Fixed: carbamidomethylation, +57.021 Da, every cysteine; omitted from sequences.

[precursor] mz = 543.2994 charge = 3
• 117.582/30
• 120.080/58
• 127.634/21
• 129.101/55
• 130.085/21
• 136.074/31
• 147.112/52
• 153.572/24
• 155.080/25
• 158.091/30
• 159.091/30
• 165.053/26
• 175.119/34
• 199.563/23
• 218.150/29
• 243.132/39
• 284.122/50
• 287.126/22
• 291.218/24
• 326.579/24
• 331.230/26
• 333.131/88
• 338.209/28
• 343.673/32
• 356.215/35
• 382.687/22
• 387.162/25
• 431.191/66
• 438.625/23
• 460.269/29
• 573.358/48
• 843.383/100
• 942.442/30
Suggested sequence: VDDRDIEVLLELAK, probability 99%
Chemical formula: C71H122N18O25 | Bonds covered: 7 of 13 | Protein: Uncharacterized protein (NITMOv2_0971, A0A0K2G8Y3) | Location: 149-162 | Protein's organism: Nitrospira moscoviensis
Matched peaks:
• 117.582/30 [unassigned]
• 120.080/58 [unassigned]
• 127.634/21 [unassigned]
• 129.101/55 [y1-H2O]
• 130.085/21 [y1-NH3]
• 136.074/31 [unassigned]
• 147.112/52 [y1]
• 153.572/24 [unassigned]
• 155.080/25 [unassigned]
• 158.091/30 [unassigned]
• 159.091/30 [unassigned]
• 165.053/26 [unassigned]
• 175.119/34 [unassigned]
• 199.563/23 [unassigned]
• 218.150/29 [y2]
• 243.132/39 [unassigned]
• 284.122/50 [unassigned]
• 287.126/22 [unassigned]
• 291.218/24 [unassigned]
• 326.579/24 [unassigned]
• 331.230/26 [y3]
• 333.131/88 [unassigned]
• 338.209/28 [internal LLE-H2O]
• 343.673/32 [unassigned]
• 356.215/35 [internal LLE]
• 382.687/22 [unassigned]
• 387.162/25 [internal DDR]
• 431.191/66 [unassigned]
• 438.625/23 [unassigned]
• 460.269/29 [y4]
• 573.358/48 [y5]
• 843.383/100 [b7]
• 942.442/30 [b8]

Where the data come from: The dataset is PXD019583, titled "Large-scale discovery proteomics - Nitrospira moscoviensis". The sample comes from Nitrospira moscoviensis. Experimental condition: run type: fraction series; strain: M-1; genome: NZ_CP011801.1; material: cells; medium: NOB mineral salts medium with nitrite; setting: membrane bioreactor, steady state; extract: soluble protein fraction, high pH reversed-phase fractionated; fraction: high pH fraction 8. Protease for the digest: trypsin. Instrument: Q Exactive.